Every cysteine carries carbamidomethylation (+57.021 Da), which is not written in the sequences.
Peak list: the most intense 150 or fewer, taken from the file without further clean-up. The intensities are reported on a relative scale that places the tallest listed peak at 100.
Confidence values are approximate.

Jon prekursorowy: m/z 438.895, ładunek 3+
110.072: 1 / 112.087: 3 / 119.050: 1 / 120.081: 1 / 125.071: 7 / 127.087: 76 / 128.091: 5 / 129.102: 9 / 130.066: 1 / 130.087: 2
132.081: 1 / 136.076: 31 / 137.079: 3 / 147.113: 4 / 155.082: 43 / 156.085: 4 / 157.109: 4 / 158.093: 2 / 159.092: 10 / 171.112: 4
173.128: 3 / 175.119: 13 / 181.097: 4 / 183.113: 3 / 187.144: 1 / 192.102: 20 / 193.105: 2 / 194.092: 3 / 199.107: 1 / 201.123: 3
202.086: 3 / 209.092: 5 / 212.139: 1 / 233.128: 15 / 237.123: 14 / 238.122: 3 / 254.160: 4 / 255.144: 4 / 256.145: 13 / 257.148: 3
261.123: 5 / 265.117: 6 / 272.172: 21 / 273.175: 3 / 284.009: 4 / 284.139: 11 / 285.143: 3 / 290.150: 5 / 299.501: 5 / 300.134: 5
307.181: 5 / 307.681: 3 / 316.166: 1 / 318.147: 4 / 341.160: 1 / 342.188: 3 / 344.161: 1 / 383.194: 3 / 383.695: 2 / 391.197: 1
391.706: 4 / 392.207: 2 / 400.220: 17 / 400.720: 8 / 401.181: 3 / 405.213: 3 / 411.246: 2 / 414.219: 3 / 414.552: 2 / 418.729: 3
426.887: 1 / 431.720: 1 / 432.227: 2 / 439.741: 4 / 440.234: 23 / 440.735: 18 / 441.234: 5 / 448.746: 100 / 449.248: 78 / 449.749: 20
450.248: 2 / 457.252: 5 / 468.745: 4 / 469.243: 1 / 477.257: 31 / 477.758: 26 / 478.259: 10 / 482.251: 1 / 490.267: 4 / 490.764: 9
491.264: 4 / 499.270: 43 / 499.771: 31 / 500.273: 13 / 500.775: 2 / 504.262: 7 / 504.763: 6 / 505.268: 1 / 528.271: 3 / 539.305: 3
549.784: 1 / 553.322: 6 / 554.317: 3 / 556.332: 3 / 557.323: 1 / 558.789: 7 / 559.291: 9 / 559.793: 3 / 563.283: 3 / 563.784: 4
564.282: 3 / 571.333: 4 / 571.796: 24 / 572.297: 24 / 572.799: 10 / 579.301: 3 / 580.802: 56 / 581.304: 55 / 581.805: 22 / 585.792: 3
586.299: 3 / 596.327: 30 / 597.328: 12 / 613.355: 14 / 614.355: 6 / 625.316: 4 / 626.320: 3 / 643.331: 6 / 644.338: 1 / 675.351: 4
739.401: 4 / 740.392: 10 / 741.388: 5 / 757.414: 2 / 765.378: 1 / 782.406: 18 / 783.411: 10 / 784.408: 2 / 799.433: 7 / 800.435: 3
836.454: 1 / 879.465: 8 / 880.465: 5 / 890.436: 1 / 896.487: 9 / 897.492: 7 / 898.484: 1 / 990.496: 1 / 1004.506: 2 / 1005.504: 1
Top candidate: GPYTPWGQRPR
Conf.: near certain
Close rivals: nothing close
Calculated monoisotopic mass: 1313.6629 Da; Matched intensity: 73%; Protein match: PC-esterase domain-containing protein 1B (PCED1B, Q96HM7); Organism: Homo sapiens; Neutral mass: 1313.663 Da; Order taken from the database: G1-P2, Q8-R9
Peak labels: y1 (175.119) | y2 (272.172) | y4 (556.332) | y5 (613.355) | y5++ (307.181) | y6 (799.433) | y6++ (400.220) | y7 (896.487) | y7++ (448.746) | y8++ (499.270) | y9++ (580.802) | b2 (155.082) | b3 (318.147) | y1-H2O (157.109) | y1-NH3 (158.093) | y2-H2O (254.160) | y2-NH3 (255.144) | y3-NH3 (411.246) | y4-NH3 (539.305) | y5-NH3 (596.327) | y6-NH3 (782.406) | y6-NH3++ (391.706) | y7-NH3 (879.465) | y8-H2O++ (490.267) | y9-H2O++ (571.796) | b3-H2O (300.134) | b4-H2O (401.181) | a2 (127.087) | a3 (290.150) | int. TP-CO (171.112) | int. TP-H2O (181.097) | int. TP (199.107) | int. PY-CO (233.128) | int. YT-CO (237.123) | int. PW-CO (256.145) | int. PY (261.123) | int. YT (265.117) | int. PW (284.139) | int. PWG (341.160) | int. GQR (342.188) | int. WGQR (528.271) | imm(R-NH3) (112.087) | imm(Y) (136.076) | imm(W) (159.092) | a2 M+1 (128.091) | imm(Y) M+1 (137.079) | b2 M+1 (156.085) | int. PW-CO M+1 (257.148) | y2 M+1 (273.175) | int. PW M+1 (285.143) | y5++ M+1 (307.681) | y6-NH3++ M+1 (392.207) | y6++ M+1 (400.720) | y7++ M+1 (449.248) | y7++ M+2 (449.749) | y7++ M+3 (450.248) | y8++ M+1 (499.771) | y8++ M+2 (500.273) | y8++ M+3 (500.775) | y9-H2O++ M+1 (572.297) | y9-H2O++ M+2 (572.799) | y9++ M+1 (581.304) | y9++ M+2 (581.805) | y5-NH3 M+1 (597.328) | y5 M+1 (614.355) | y6-NH3 M+1 (783.411) | y6-NH3 M+2 (784.408) | y6 M+1 (800.435) | y7-NH3 M+1 (880.465) | y7 M+1 (897.492)

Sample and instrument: Taxon: Homo sapiens. The peptides result from digestion with trypsin. Fragmentation was done with HCD.